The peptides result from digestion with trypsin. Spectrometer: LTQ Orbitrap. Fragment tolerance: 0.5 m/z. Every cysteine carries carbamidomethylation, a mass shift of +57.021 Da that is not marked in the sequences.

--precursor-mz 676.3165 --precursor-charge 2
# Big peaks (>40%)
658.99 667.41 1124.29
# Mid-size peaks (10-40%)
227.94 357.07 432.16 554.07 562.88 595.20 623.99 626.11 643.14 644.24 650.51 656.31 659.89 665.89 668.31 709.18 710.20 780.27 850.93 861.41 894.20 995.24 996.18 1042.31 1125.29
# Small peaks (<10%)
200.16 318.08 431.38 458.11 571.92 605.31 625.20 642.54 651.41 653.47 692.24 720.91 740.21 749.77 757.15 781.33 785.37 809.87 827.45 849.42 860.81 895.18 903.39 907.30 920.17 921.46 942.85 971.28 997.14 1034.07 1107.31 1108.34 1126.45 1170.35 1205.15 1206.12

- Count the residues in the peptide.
  Number of residues: 12.

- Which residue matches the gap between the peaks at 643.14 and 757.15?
  The spacing comes out at 114.01. That corresponds to asparagine (N), residue mass 114.04.

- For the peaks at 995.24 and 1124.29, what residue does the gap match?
  A difference of 129.05 is observed; it matches glutamate (E), residue mass 129.04.

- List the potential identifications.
  NIETNANYNGNK
Confidence: 99%
Not ruled out: nothing close

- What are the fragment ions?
  200.16 → a2
227.94 → b2
318.08 → y3
357.07 → b3
432.16 → y4
458.11 → b4
554.07 → b5-H2O
562.88 → y10++
595.20 → y5
626.11 → b6-NH3
643.14 → b6
667.41 → precursor-H2O++
692.24 → y6-NH3
709.18 → y6
710.20 → y6 M+1
740.21 → b7-NH3
757.15 → b7
780.27 → y7
781.33 → y7 M+1
894.20 → y8
895.18 → y8 M+1
903.39 → b8-NH3
920.17 → b8
995.24 → y9
996.18 → y9 M+1
1107.31 → y10-NH3
1108.34 → y10-NH3 M+1
1124.29 → y10
1125.29 → y10 M+1

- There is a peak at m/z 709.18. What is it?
  That's y6 at m/z 709.18, in other words the last 6 residues (NYNGNK), charge 1+.

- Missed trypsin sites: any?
  There are none.